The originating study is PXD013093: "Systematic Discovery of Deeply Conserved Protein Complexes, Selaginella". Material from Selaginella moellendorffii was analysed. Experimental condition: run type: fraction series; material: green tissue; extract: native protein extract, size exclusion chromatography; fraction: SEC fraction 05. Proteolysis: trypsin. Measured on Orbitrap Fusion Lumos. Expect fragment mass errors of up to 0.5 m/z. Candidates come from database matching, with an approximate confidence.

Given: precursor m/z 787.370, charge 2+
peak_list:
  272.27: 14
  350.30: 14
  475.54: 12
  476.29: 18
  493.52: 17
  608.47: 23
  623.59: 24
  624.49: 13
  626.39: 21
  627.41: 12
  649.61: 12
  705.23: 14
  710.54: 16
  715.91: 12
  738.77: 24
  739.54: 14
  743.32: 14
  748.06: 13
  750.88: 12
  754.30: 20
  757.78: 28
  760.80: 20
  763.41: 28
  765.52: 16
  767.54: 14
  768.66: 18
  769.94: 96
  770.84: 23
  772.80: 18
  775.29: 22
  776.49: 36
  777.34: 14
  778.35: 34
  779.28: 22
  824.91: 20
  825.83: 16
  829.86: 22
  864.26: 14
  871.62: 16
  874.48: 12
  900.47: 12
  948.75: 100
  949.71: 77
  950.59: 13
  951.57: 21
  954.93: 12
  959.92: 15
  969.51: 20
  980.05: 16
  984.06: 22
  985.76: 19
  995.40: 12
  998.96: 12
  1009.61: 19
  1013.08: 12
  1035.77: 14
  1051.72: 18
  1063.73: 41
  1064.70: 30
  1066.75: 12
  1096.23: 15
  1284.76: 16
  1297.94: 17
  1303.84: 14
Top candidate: EFSFDPLDFGFPR
Confidence: firm, 99%
Intensity explained: 35% | Cleavages seen: 6 of 12 | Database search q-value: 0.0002 | Stretches of unproven order: E1-F2, S3-F4, P6-D8, G10-F11, P12-R13
Annotated peaks: 272.27 y2, 476.29 y4, 623.59 y5, 948.75 y8, 1063.73 y9, 1297.94 y11, 649.61 y11^2, 626.39 b5, 951.57 b8, 493.52 b4-18, 608.47 b5-18, 1284.76 b11-18, 778.35 prec-18^2, 624.49 y5 13C, 949.71 y8 13C, 1064.70 y9 13C